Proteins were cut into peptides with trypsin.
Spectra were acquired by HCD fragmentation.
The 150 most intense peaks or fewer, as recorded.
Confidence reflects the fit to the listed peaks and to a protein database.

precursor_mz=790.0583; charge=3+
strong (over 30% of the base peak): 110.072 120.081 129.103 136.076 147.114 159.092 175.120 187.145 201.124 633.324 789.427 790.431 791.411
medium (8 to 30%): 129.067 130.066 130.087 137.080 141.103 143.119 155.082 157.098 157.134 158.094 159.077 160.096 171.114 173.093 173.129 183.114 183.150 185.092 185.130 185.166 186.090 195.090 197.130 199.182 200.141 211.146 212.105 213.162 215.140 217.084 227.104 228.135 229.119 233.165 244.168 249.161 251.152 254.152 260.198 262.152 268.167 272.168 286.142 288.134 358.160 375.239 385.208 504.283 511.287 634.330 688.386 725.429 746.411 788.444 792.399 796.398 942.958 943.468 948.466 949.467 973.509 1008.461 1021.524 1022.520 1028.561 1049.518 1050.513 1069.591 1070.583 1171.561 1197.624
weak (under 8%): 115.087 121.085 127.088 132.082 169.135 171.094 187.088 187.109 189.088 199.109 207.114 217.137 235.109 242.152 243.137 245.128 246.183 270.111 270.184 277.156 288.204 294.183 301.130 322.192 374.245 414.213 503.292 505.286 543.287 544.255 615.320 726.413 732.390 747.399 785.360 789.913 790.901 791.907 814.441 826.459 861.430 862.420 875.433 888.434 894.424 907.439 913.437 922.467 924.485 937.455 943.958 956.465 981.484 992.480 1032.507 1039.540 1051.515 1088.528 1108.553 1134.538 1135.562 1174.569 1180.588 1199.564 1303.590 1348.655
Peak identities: immonium H 110.072, a(2) 129.103, y(1)-NH3 130.087, y(1) 147.114, b(2) 157.098, immonium W 159.092, immonium W isotope 160.096, int. GAV 228.135, y(5)-NH3++ 243.137, y(2) 246.183, b(3) 270.184, int. GLD 286.142, y(4) 374.245, b(4) 385.208, y(6) 688.386, y(16)-CH4SO++ 875.433, y(16)++ 907.439, y(17)++ 942.958, y(17)++ isotope 943.468, y(9)-NH3 956.465, y(9) 973.509, y(18)++ 992.480, y(10) 1088.528, y(12) 1348.655
Best hit: VGLDVAEAQHLM[Oxidation]DGLDWQGAVK [strong]
Mods: oxidation on M12 | Formula: C103H162N28O34S | Precursor mass error: +0.1 ppm | Intensity explained: 23% | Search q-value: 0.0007 | Measured neutral mass: 2367.153 Da | Order taken from the database: V1-G2, E7-H10, L11-M12, G14-D16, W17-Q18, G19-A20